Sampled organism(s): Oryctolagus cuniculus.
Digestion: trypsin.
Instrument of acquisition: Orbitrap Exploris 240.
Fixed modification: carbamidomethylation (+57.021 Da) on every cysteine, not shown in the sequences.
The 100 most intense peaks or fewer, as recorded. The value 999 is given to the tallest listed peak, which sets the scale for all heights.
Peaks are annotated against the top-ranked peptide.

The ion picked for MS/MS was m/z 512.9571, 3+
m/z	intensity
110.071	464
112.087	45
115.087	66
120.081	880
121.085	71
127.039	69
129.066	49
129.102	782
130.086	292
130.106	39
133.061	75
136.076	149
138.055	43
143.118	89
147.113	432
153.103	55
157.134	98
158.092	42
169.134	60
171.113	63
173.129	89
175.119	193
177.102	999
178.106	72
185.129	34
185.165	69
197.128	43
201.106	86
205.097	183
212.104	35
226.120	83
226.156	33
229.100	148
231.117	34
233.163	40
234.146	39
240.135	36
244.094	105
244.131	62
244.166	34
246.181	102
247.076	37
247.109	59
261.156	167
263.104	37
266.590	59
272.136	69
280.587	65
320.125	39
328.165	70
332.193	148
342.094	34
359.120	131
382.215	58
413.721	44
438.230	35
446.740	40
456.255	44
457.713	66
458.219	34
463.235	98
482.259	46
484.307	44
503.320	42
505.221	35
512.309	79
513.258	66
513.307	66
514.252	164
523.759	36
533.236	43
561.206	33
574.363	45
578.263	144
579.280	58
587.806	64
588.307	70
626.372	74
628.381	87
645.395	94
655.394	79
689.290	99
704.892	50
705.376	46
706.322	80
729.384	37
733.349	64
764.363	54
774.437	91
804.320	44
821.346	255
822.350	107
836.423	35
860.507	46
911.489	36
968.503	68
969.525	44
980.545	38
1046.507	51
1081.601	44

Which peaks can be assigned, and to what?
| m/z | ion |
|---|---|
| 147.11 | y_1 +K |
| 246.18 | y_2 +V |
| 173.13 | y_3^2 +V |
| 503.32 | y_5 +GT |
| 574.36 | y_6 +A |
| 645.40 | y_7 +A |
| 774.44 | y_8 +E |
| 911.49 | y_9 +H |
| 456.26 | y_9^2 |
| 1081.60 | y_11 +LG |
| 704.89 | y_14^2 +PMV |
| 226.16 | b_2 +KP |
| 626.37 | b_6 |
| 382.22 | b_7^2 +H |
| 446.74 | b_8^2 +E |
| 482.26 | b_9^2 +A |
| 129.10 | y_1-H2O |
| 130.09 | y_1-NH3 |
| 438.23 | b_8-NH3^2 |
| 587.81 | b_12-H2O^2 |
| 110.07 | imm(H) |
| 130.11 | y_1-H2O isotope |
| 588.31 | b_12-H2O^2 isotope |

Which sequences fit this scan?
KPMVLGHEAAGTVVK
Posterior probability: 0.99

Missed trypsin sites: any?
The peptide contains none.

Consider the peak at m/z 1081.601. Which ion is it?
You are looking at y_11 at m/z 1081.601, which corresponds to the last 11 residues (LGHEAAGTVVK), charge 1+.